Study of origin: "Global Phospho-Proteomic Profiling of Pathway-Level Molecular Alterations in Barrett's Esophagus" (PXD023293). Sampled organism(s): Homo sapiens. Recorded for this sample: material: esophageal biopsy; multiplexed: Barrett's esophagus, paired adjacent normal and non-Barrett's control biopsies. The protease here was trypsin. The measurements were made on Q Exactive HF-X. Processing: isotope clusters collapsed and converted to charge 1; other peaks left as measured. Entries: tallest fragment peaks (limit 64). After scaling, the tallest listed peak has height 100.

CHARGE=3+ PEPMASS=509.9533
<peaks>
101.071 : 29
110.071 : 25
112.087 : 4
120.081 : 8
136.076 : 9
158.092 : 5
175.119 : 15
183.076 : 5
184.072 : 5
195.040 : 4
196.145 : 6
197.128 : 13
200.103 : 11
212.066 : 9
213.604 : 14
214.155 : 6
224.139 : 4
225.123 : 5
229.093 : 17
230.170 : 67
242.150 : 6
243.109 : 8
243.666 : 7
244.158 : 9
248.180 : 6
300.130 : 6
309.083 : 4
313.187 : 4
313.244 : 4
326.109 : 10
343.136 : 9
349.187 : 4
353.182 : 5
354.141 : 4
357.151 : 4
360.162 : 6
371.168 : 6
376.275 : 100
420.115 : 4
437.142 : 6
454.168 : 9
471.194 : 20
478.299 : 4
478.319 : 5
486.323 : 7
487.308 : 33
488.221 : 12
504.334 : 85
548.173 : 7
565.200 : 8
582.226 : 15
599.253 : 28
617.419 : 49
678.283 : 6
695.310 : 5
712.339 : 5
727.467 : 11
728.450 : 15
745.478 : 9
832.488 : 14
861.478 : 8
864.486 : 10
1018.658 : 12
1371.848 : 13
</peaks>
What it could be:
1. NNNQQLAQLQK(tmt)	firm, 99%
PTMs: a TMT 6/10/11-plex tag on K11; Molecular formula: C61[13C]4H111N20[15N]O21; Calculated monoisotopic mass: 1526.8368 Da; Bond coverage: 9 of 10; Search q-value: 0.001; Protein's organism: Homo sapiens; Order not fixed by the main ion series: none
Interpreted peaks: 376.275 y1 | 504.334 y2 | 230.170 intact tag | 617.419 y3 | 487.308 y2-17 | 101.071 imm. Q | 599.253 b5 | 471.194 b4 | 229.093 b2 | 582.226 b5-17 | 728.450 y4-17 | 727.467 y4-18 | 200.103 int. AQ | 326.109 b3-17 | 745.478 y4 | 343.136 b3 | 454.168 b4-17 | 212.066 b2-17 | 244.158 y2-17(2+) | 243.109 int. NQ | 486.323 y2-18 | 371.168 int. NQQ | 214.155 int. QL-28 | 242.150 int. QL | 695.310 b6-17 | 712.339 b6 | 313.187 int. QLA | 357.151 int. NNQ